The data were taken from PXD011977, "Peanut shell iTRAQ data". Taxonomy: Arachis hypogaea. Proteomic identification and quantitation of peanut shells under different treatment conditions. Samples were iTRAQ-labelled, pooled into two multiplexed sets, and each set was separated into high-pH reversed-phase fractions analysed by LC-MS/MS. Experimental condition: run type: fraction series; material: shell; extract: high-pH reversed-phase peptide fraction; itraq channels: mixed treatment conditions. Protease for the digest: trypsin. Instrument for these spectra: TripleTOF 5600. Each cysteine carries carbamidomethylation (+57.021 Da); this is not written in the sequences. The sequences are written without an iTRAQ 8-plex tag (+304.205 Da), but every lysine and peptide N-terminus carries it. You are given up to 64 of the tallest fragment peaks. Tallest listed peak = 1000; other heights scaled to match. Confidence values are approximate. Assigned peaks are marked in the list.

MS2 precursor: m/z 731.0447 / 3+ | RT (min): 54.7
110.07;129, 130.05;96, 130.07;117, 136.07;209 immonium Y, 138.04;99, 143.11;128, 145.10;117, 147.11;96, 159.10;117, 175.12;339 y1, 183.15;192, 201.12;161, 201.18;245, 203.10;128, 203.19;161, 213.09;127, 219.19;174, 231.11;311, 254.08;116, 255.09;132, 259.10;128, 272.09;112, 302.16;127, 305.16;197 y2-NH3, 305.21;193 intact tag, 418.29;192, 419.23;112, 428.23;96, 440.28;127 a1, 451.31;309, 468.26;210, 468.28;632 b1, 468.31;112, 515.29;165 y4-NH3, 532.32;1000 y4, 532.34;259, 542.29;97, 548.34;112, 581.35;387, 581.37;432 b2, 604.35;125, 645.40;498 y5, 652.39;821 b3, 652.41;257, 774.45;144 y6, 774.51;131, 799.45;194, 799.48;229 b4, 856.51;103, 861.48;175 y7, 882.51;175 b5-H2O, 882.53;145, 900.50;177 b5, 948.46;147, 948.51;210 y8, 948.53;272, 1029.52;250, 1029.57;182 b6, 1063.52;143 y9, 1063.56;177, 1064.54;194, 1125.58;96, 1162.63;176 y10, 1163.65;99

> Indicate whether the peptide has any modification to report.
No modification to report.

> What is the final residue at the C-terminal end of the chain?
Arginine, i.e. R.

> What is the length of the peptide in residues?
It has 16 residues.

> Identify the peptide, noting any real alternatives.
YIAFTEVDSSEIPLFR (confident)